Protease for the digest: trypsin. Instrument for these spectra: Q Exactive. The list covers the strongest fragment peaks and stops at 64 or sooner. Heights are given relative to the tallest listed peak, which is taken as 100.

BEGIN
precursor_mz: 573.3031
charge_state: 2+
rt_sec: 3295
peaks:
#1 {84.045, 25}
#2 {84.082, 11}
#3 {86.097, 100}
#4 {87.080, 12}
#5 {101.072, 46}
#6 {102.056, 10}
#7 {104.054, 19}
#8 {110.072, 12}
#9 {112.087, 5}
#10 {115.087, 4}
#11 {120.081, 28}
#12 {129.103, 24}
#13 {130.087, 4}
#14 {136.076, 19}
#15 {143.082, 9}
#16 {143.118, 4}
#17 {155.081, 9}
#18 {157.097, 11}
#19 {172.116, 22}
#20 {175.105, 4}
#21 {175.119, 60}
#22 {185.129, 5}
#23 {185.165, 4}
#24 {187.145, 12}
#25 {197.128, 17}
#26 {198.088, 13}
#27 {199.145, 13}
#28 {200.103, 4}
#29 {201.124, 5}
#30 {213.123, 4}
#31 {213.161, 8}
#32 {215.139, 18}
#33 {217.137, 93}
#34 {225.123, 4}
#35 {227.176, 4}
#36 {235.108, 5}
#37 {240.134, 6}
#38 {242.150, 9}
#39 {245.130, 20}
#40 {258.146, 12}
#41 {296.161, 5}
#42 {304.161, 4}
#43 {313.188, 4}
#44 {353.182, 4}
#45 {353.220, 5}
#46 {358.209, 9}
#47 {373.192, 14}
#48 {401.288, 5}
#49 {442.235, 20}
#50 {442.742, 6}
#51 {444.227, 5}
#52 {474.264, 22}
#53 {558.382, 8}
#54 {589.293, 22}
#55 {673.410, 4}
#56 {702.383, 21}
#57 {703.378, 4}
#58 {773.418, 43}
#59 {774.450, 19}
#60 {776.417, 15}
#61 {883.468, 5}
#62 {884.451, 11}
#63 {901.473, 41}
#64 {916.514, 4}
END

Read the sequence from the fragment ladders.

Neutral mass 1144.592 Da (precursor m/z 573.3031, 2+).

Series: y; read from: C-terminus; start: water plus a proton (19.018):
y1 175.119: +156.101 = R
y2 304.161: +129.042 = E
y4 474.264: +170.103 = possibly A + V, or G + L/I (order not shown)
y5 589.293: +115.029 = D
y6 702.383: +113.090 = L/I
y7 773.418: +71.035 = A
y8 901.473: +128.055 = Q
Subtract the last y ion from the whole peptide (MH+): 244.13 = possibly F + P, or L/I + M (order not shown)

The b series goes from the N-terminus, and its starting value is a proton (1.007):
b2 245.130: +244.123 = possibly F + P, or L/I + M (order not shown)
b3 373.192: +128.062 = Q
b4 444.227: +71.035 = A

What the steps support is <gap 244.123>QALD<gap 170.103>ER; they leave the rest open. I and L are not distinguished.

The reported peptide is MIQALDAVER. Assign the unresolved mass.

The gap of 244.123 is MI, calculated 244.125.
The gap of 170.103 is AV, calculated 170.106.
Whole peptide: calculated 1144.591 Da, measured 1144.592.

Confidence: 99%
Labelled peaks: 84.045 = E-H2O immonium; 86.097 = L/I immonium; 101.072 = Q immonium; 102.056 = E immonium; 104.054 = M immonium; 112.087 = R-NH3 immonium; 175.119 = y(1); 185.129 = int. AL; 200.103 = int. QA; 217.137 = a(2); 242.150 = int. IQ; 245.130 = b(2); 304.161 = y(2); 313.188 = int. IQA; 373.192 = b(3); 442.235 = y(8)-H2O++; 444.227 = b(4); 474.264 = y(4); 589.293 = y(5); 702.383 = y(6); 773.418 = y(7); 883.468 = y(8)-H2O; 884.451 = y(8)-NH3; 901.473 = y(8)